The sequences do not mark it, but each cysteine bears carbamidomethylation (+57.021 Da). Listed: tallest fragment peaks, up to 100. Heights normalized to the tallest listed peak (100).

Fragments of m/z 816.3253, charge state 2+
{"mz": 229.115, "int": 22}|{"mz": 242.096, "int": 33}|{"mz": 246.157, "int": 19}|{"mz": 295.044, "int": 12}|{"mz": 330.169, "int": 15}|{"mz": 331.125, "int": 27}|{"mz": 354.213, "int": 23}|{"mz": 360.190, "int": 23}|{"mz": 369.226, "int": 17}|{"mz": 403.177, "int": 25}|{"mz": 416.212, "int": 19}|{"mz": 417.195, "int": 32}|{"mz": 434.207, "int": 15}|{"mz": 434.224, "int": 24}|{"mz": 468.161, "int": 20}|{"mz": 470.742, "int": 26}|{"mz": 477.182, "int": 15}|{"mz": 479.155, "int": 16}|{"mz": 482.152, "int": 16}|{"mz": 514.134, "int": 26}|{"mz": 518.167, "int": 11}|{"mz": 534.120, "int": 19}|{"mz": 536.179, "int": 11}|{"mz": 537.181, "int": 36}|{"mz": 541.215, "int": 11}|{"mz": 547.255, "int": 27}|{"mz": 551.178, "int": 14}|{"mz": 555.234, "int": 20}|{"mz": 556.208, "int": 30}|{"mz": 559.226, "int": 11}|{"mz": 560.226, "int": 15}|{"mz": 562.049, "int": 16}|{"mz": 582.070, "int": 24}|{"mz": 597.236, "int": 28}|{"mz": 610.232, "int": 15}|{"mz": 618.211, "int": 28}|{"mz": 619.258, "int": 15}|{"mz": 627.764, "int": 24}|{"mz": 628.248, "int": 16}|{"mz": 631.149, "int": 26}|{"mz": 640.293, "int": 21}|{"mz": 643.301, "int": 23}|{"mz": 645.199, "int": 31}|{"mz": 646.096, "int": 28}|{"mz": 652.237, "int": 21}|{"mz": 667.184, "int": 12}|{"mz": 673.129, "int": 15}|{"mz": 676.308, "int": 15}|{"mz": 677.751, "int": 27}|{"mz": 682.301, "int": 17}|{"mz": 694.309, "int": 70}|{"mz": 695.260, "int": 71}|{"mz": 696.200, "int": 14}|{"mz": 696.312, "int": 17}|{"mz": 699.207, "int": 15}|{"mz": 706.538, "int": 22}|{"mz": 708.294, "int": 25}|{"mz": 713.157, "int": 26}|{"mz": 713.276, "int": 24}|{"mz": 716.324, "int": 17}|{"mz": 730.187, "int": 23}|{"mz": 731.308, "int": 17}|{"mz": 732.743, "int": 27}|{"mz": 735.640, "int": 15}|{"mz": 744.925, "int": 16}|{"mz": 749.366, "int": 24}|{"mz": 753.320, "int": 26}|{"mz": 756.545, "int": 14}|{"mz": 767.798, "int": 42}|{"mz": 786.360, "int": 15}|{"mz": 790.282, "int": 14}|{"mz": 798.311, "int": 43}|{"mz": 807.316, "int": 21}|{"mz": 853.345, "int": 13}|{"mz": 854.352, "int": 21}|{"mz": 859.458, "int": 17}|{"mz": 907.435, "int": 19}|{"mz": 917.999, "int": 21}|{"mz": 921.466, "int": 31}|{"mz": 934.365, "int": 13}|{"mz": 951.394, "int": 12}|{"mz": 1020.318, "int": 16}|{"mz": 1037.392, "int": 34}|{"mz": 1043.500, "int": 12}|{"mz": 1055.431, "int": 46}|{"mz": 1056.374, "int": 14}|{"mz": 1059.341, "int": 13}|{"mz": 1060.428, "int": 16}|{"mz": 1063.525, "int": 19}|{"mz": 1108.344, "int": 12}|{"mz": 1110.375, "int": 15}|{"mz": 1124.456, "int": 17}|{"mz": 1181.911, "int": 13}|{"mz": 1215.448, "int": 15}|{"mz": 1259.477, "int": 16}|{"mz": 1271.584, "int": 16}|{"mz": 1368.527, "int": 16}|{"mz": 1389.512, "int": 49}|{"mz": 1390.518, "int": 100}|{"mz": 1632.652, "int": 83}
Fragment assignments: {"246.157": "y2 +AR", "694.309": "y6", "854.352": "y7 +C", "1055.431": "y9 +SN", "1215.448": "y10 +C", "1389.512": "y12 +SS", "695.260": "y12^2", "330.169": "b3 +EIS", "417.195": "b4 +S", "1110.375": "b10", "676.308": "y6-18", "1037.392": "y9-18", "559.226": "b5-18", "807.316": "precursor-18^2"}
Candidate sequences:
1. EISSCSNCGDFQ(deam)AR (confidence 0.95)
PTMs: deamidation on Q12 | Intensity explained: 19% | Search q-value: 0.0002 | Protein match: Serine--tRNA ligase (serS, B8GX53) | Position in protein: 404-417 | Precursor neutral mass: 1630.636 Da

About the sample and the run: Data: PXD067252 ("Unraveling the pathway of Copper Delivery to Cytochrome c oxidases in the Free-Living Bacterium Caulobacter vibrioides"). Species: Caulobacter vibrioides NA1000. The sample: strain: NA1000; material: whole cells. The peptides result from digestion with trypsin. Measurements were performed with timsTOF Pro as the instrument.